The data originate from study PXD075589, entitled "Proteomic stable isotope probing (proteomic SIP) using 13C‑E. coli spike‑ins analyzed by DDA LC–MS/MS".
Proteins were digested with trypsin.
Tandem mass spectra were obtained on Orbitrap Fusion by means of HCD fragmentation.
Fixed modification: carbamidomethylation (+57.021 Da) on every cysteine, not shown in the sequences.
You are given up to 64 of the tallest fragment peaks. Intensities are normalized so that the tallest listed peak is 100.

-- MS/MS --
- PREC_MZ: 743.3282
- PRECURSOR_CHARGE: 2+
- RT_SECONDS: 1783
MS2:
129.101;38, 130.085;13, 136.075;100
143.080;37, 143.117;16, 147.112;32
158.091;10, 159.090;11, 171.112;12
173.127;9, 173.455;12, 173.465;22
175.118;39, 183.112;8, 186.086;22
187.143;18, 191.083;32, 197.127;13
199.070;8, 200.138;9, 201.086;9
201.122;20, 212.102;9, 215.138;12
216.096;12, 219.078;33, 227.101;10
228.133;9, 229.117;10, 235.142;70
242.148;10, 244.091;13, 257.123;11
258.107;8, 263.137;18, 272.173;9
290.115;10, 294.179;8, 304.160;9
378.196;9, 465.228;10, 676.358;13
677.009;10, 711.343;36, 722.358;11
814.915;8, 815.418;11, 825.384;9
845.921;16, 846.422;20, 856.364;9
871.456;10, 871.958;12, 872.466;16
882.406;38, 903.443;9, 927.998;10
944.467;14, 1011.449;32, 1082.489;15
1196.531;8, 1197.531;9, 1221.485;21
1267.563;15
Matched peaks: y1 175.118, y2 304.160, y5 711.343, y6 825.384, y7 882.406, y8 1011.449, y9 1082.489, y10 1196.531, y11 1267.563, b2 219.078, b3 290.115, y1-NH3 158.091, a2 191.083, internal ANA 257.123, internal AEG 258.107, immonium Y 136.075, y10 iso1 1197.531
Candidate peptides:
* SMANAEGNPYFER (firm, 99%)
Molecular formula: C63H92N18O22S
Precursor error: +4.3 ppm
Intensity explained: 37%
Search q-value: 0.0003
Stretches of unproven order: S1-M2, P9-F11